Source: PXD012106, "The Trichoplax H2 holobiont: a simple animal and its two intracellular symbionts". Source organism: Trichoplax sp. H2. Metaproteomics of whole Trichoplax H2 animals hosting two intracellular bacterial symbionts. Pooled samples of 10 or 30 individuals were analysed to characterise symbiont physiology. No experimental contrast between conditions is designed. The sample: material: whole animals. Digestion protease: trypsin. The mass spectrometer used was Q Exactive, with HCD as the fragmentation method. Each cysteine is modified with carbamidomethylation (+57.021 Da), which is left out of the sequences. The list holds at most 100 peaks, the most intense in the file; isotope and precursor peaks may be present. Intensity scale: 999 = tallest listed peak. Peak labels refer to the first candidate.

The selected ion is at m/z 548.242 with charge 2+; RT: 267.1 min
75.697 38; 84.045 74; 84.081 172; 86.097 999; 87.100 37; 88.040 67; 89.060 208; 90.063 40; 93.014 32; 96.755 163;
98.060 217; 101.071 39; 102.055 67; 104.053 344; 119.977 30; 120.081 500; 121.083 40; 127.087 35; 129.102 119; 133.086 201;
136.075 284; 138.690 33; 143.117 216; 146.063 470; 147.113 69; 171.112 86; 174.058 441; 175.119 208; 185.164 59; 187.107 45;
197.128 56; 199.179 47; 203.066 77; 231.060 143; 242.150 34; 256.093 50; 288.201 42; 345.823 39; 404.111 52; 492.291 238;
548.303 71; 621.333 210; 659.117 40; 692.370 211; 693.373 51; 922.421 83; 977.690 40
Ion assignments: 84.045 immonium E-H2O | 86.097 immonium L/I | 87.100 immonium L/I isotope | 88.040 immonium D | 102.055 immonium E | 104.053 immonium M | 120.081 immonium F | 121.083 immonium F isotope | 146.063 a(1) | 174.058 b(1) | 175.119 y(1) | 203.066 internal DD-CO | 231.060 internal DD | 288.201 y(2) | 404.111 b(3) | 492.291 y(4) | 621.333 y(5) | 692.370 y(6) | 693.373 y(6) isotope | 922.421 y(8)
Putative peptide: (ac)-MDDAEGFLR
Assignment confidence: almost certain, 99%
Mods: acetylation on the N-terminus; Theoretical neutral mass: 1094.4703 Da; Share of listed intensity explained: 64%; Protein: Myosin motor domain-containing protein (TRIADDRAFT_20764, B3RQ46); Measured neutral mass: 1094.469 Da; Residues whose order the peaks leave open: G6-F7